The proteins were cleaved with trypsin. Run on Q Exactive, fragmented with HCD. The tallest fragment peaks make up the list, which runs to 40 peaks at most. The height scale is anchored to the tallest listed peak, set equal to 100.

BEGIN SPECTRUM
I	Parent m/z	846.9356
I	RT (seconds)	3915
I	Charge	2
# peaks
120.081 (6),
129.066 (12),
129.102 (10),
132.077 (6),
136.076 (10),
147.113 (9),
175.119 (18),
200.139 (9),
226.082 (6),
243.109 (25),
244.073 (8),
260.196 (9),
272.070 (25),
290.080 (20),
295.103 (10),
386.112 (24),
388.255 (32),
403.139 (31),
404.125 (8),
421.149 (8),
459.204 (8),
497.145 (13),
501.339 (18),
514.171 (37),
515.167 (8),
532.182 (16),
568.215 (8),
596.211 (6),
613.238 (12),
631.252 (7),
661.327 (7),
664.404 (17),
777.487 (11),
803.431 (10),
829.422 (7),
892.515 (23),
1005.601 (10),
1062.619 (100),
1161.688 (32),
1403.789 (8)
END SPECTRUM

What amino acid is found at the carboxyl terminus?
Lysine, symbol K.

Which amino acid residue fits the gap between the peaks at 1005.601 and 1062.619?
Gap 57.018: glycine (G), residue mass 57.021.

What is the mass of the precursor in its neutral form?
The value is 1691.857 Da, the product of (m/z − 1.00728) and 2.

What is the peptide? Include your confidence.
EC[+57.0215]NQVGLDIYLGAIK
Chance of being right: 99%

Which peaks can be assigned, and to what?
129.066: int. GA, 129.102: y1-H2O, 136.076: immonium Y, 147.113: y1, 243.109: int. NQ, 260.196: y2, 272.070: b2-H2O, 290.080: b2, 386.112: b3-H2O, 388.255: y4, 403.139: int. C[+57.0215]NQ, 404.125: b3, 501.339: y5, 514.171: b4-H2O, 532.182: b4, 613.238: b5-H2O, 631.252: b5, 664.404: y6, 777.487: y7, 892.515: y8, 1005.601: y9, 1062.619: y10, 1161.688: y11, 1403.789: y13

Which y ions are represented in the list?
y1, y2, y4, y5, y6, y7, y8, y9, y10, y11 and y13.

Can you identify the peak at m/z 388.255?
At m/z 388.255: y4, corresponding to the last 4 residues (GAIK), charge 1+.

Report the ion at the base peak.
m/z 1062.619 is labelled y10, which refers to the last 10 residues (GLDIYLGAIK), charge 1+.

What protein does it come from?
Glutathione S-transferase (PSYICH_LOCUS3508, A0A9P0CEJ0), residues 199 to 213.